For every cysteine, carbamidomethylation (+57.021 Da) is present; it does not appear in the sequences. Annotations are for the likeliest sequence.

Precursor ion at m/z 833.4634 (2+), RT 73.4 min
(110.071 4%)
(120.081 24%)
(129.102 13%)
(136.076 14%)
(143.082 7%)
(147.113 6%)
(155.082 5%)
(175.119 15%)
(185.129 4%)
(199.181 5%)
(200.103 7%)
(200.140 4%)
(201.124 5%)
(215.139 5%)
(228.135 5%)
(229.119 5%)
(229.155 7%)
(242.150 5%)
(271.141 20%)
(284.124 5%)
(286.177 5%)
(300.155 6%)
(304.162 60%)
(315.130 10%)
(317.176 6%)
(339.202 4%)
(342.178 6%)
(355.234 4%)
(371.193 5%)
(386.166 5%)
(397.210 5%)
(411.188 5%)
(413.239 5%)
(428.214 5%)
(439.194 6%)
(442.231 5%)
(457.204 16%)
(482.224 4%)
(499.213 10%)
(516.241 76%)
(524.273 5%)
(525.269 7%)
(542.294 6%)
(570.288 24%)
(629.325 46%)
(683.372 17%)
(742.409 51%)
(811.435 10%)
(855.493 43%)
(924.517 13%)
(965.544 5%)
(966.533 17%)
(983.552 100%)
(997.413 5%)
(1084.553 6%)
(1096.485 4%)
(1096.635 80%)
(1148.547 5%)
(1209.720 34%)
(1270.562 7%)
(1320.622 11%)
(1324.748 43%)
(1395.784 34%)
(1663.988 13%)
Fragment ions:
175.119 → y1 +R
304.162 → y2 +E
516.241 → y4 +PD
629.325 → y5 +L
742.409 → y6 +L
855.493 → y7 +I
983.552 → y8 +Q
1096.635 → y9 +I
1209.720 → y10 +L
1324.748 → y11 +D
1395.784 → y12 +A
143.082 → b2 +AA
271.141 → b3 +Q
342.178 → b4 +A
457.204 → b5 +D
570.288 → b6 +L
683.372 → b7 +I
811.435 → b8 +Q
924.517 → b9 +I
499.213 → y4-17
965.544 → y8-18
966.533 → y8-17
439.194 → b5-18
542.294 → a6
200.103 → int AQ
201.124 → int DL-28
229.119 → int DL
242.150 → int IQ
300.155 → int ADL
315.130 → int QAD
355.234 → int LIQ
386.166 → int AQAD
413.239 → int ADLI
428.214 → int QADL
ID: AAQADLIQILLPDER
Conf.: very high
Theoretical neutral mass: 1664.9097 Da
Backbone bonds with an ion: 12 of 14
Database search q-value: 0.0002
Observed mass: 1664.912 Da
Peptide ends: one end was not made by the enzyme

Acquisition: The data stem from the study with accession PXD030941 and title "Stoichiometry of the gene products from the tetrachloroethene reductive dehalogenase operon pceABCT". Protease: trypsin. Instrument of acquisition: Orbitrap Exploris 480.